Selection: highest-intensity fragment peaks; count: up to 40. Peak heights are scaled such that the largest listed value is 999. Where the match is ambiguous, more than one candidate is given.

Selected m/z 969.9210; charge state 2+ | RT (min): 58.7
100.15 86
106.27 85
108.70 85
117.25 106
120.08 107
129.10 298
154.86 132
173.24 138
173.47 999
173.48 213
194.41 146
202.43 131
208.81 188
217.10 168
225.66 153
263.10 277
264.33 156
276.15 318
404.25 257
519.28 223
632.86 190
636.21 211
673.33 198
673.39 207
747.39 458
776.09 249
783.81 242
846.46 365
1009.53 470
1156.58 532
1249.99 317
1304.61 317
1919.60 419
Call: FDEDEM[Oxidation]FYVDLDKKE (prob. 99%)
Modified residues: oxidation on M6; Molecular formula: C86H123N17O32S; Mass error: +1.7 ppm; Matched intensity: 33%; Backbone bonds with an ion: 8 of 14; Measured neutral mass: 1937.827 Da
Ion assignments: 120.08 (imm. F) | 263.10 (b2) | 276.15 (y2) | 404.25 (y3) | 519.28 (y4) | 636.21 (b5) | 747.39 (y6) | 846.46 (y7) | 1156.58 (y9)

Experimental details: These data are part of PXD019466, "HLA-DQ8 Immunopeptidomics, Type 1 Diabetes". The biological source of the sample is Homo sapiens. Conditions of this sample: material: B lymphoblastoid cells (EBV-transformed), HLA-DQ8 immunopurified peptides; extract: anti-HLA-DQ immunoaffinity, acid elution. Was there a digestion step? No, the peptides were measured without protease treatment. What were the spectra measured on? Orbitrap Fusion.